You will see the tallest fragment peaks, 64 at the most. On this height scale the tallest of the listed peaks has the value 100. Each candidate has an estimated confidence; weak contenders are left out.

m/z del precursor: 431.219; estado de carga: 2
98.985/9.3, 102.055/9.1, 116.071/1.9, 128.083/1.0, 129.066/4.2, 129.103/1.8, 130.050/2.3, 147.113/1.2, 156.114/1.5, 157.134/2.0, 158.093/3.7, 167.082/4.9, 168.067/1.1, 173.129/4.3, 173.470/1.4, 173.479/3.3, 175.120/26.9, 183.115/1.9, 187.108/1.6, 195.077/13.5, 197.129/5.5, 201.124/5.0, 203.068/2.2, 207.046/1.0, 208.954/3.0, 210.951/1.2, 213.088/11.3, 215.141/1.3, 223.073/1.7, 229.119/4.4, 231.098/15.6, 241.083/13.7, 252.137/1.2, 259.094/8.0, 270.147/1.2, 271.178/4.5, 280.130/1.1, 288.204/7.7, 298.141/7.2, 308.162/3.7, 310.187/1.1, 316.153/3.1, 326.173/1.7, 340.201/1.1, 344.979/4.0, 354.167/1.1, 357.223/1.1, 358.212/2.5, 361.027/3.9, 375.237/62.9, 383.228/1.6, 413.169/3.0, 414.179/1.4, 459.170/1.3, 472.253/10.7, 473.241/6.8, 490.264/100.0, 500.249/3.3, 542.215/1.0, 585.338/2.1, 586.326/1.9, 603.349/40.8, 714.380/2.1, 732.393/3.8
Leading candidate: EEIDSIR
ID confidence: almost certain
Mods: none | Explained intensity: 77% | Cleavages seen: 6 of 6 | Stretches of unproven order: none
Fragment matches:
102.055 → a1
158.093 → y1-NH3
173.129 → internal SI-CO
175.120 → y1
183.115 → internal SI-H2O
201.124 → internal SI
203.068 → internal DS
229.119 → internal ID
231.098 → a2
241.083 → b2-H2O
259.094 → b2
271.178 → y2-NH3
288.204 → y2
298.141 → internal IDS-H2O
316.153 → internal IDS
354.167 → b3-H2O
357.223 → y3-H2O
358.212 → y3-NH3
375.237 → y3
472.253 → y4-H2O
473.241 → y4-NH3
490.264 → y4
585.338 → y5-H2O
586.326 → y5-NH3
603.349 → y5
714.380 → y6-H2O
732.393 → y6

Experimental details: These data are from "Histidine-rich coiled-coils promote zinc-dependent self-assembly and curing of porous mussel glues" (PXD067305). The biological source of the sample is Mytilus edulis. The peptides come from proteins digested with trypsin. The spectra were recorded on Orbitrap Fusion.